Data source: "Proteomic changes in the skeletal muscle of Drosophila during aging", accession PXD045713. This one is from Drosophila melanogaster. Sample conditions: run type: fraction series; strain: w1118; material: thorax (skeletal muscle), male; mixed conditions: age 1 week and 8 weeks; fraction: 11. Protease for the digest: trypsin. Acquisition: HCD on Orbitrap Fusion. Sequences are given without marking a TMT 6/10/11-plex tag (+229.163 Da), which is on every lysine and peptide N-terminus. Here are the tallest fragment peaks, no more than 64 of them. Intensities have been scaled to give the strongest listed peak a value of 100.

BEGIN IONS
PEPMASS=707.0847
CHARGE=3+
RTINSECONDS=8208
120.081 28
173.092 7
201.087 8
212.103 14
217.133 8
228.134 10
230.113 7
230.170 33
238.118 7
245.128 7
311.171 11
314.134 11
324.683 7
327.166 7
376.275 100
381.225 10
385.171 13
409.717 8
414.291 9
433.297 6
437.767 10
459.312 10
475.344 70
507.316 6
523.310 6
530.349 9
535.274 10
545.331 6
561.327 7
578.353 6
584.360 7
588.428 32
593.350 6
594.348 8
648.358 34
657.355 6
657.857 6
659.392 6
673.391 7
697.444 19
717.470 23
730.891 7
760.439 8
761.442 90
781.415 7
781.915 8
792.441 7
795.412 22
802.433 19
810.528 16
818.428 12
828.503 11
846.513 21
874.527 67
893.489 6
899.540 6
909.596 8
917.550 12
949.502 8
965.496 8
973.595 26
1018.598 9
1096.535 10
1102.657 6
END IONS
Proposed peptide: AM(+15.99)SLLIVQTAEELVK
Estimated confidence: high
Competing matches: none
Elemental formula: C89[13C]8H169N19[15N]2O28S; Matched intensity: 64%; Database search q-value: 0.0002; From protein: Conserved oligomeric Golgi complex subunit 5 (fws, Q9VJD3); Protein positions: 642-656; Organism: Drosophila melanogaster
Peak annotations: 376.275 (y1+); 475.344 (y2+); 588.428 (y3+); 717.470 (y4+); 846.513 (y5+); 917.550 (y6+); 1018.598 (y7+); 535.274 (b3+); 648.358 (b4+); 761.442 (b5+); 874.527 (b6+); 973.595 (b7+); 828.503 (y5-H2O+); 899.540 (y6-H2O+); 584.360 (b4-CH4SO+); 697.444 (b5-CH4SO+); 810.528 (b6-CH4SO+); 909.596 (b7-CH4SO+); 173.092 (internal-TA); 201.087 (internal-AE); 212.103 (internal-QT-H2O); 228.134 (internal-VQ); 230.113 (internal-QT); 230.170 (tag ion)